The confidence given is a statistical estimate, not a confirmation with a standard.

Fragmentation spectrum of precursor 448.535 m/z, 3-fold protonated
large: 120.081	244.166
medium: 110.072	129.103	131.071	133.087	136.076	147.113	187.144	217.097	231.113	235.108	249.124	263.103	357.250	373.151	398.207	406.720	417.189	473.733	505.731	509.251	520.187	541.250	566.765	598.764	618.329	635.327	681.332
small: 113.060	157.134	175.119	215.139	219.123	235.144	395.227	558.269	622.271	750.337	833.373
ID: FDALM(ox)QHM(ox)YR (0.99)
Mods: oxidation on M5 and oxidation on M8
Chemical formula: C58H86N16O17S2
Calculated monoisotopic mass: 1342.5798 Da
Intensity explained: 50%
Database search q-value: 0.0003
Source protein: Anaphase-promoting complex subunit CDC16 (CDC16, P09798)
Residues: 238-247
Measured neutral mass: 1342.583 Da
Matched peaks:
ion	m/z
imm. H	110.07
imm. F	120.08
imm. Y	136.08
y1	175.12
a2	235.11
b2	263.10
y7-CH4SO++	473.73
y7++	505.73
y8-CH4SO++	509.25
y8++	541.25
y9-CH4SO++	566.77
y9++	598.76
y4	622.27
y5	750.34
y6-CH4SO	833.37

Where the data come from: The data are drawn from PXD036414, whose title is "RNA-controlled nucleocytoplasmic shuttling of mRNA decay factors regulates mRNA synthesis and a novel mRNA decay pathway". Origin (species): Saccharomyces cerevisiae. Proteins were digested with trypsin. Instrument: Q Exactive (fragmentation by HCD).